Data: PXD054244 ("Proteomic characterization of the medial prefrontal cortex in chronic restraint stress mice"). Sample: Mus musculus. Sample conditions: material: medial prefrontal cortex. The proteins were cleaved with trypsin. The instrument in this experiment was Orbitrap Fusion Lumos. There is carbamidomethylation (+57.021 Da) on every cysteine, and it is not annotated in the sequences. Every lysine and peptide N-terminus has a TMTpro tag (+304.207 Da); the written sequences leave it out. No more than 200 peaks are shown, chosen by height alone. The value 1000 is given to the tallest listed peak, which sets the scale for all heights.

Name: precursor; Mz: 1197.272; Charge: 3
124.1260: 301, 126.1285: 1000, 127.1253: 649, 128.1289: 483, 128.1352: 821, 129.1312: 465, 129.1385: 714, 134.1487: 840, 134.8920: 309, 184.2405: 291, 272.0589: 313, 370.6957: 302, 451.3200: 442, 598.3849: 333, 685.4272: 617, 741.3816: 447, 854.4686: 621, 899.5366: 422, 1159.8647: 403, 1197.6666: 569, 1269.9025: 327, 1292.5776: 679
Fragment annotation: 126.1285 = reporter ion, 127.1253 = reporter ion, 128.1289 = reporter ion, 128.1352 = reporter ion, 129.1312 = reporter ion, 129.1385 = reporter ion, 134.1487 = reporter ion, 451.3200 = y1, 598.3849 = y2, 685.4272 = y3, 741.3816 = b4, 854.4686 = b5, 899.5366 = y5, 1292.5776 = b8
Plausible peptides:
- GSEYLCYDLSQNPIQSSSDEITLSFK | 90%
Share of listed intensity explained: 75%
Bond coverage: 7 of 25
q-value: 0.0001
Order not shown by the fragments: G1-Y4, C6-D8, L9-I21, T22-L23